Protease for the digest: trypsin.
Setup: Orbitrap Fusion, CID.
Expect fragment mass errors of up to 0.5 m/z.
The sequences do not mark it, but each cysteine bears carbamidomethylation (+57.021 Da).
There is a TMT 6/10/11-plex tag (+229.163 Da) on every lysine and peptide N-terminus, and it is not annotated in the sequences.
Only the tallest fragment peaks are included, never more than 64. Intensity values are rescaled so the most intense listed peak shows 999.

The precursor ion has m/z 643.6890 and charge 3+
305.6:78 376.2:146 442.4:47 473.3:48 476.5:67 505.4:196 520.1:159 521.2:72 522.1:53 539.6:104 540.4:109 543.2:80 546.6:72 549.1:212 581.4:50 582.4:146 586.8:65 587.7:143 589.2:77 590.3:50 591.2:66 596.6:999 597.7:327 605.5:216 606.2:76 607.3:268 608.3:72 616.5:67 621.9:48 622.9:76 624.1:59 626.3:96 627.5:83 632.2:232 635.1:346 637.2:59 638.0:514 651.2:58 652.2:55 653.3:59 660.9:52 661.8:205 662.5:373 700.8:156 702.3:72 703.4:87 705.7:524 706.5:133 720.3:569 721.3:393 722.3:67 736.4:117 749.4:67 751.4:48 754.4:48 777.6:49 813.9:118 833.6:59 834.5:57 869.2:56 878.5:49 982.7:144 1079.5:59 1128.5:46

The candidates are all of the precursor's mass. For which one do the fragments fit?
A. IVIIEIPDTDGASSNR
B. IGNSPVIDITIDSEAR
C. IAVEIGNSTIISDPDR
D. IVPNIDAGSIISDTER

D, sequence IVPNIDAGSIISDTER.

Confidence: 99%
Fragment matches:
- 442.4: b2
- 505.4: b8^2
- 520.1: y4
- 521.2: y4 iso1
- 549.1: b9^2
- 582.4: y11^2
- 589.2: y5-H2O
- 596.6: b10-H2O^2
- 605.5: b10^2
- 607.3: y5
- 608.3: y5 iso1
- 638.0: prec-H2O^3
- 661.8: b11^2
- 702.3: y6-H2O
- 703.4: y6-NH3
- 705.7: b12^2
- 720.3: y6
- 813.9: b14^2
- 833.6: y7